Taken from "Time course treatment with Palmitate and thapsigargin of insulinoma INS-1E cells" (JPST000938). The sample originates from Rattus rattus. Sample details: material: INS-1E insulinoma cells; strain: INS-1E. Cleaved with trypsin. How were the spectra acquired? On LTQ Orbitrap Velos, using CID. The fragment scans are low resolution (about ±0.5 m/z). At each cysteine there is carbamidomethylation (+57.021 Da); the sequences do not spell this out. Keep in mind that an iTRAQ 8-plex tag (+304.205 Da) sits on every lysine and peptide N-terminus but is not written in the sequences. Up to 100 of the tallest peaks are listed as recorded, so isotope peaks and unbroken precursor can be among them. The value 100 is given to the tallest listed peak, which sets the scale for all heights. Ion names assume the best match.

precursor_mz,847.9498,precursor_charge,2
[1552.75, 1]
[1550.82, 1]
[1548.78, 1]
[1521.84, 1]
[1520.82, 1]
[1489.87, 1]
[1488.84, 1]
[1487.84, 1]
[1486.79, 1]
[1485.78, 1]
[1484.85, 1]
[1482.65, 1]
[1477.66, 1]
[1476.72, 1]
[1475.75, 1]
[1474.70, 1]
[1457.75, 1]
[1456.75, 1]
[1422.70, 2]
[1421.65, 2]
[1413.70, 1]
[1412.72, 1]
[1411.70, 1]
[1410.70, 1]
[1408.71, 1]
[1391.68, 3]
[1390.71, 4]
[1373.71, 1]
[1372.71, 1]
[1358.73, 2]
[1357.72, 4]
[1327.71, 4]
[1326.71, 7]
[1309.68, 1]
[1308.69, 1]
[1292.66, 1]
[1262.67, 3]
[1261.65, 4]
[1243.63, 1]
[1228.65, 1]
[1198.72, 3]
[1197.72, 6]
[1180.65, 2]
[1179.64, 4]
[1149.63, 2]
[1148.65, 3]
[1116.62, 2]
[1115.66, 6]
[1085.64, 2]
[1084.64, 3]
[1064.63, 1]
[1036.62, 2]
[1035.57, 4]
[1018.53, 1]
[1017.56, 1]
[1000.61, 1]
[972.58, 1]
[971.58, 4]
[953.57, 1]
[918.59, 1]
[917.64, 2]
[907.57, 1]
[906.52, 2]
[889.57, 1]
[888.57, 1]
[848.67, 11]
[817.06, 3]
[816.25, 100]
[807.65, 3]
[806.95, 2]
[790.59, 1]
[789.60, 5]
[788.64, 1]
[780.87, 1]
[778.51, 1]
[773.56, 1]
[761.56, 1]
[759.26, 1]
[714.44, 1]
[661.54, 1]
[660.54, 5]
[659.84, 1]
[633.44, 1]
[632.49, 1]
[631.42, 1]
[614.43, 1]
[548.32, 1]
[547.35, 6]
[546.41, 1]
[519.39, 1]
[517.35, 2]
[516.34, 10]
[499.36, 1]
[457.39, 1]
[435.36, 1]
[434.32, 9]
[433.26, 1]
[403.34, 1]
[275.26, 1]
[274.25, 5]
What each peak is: {"516.34": "y4", "434.32": "b1", "547.35": "b2", "660.54": "b3", "789.60": "b4", "274.25": "y2", "1261.65": "y10", "1179.64": "b7", "1035.57": "y8", "1262.67": "y10 M+1", "1148.65": "y9", "1421.65": "b9", "1180.65": "b7 M+1", "517.35": "y4 M+1", "906.52": "y7", "917.64": "b5", "1149.63": "y9 M+1", "1422.70": "b9 M+1", "1036.62": "y8 M+1", "661.54": "b3 M+1", "790.59": "b4 M+1", "435.36": "b1 M+1", "548.32": "b2 M+1", "918.59": "b5 M+1", "907.57": "y7 M+1"}
Hits: {"ELLEQM[+15.9949]DLEVR": "99%"}
Cleavages seen: 7 of 10
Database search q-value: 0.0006
Neutral mass: 1693.885 Da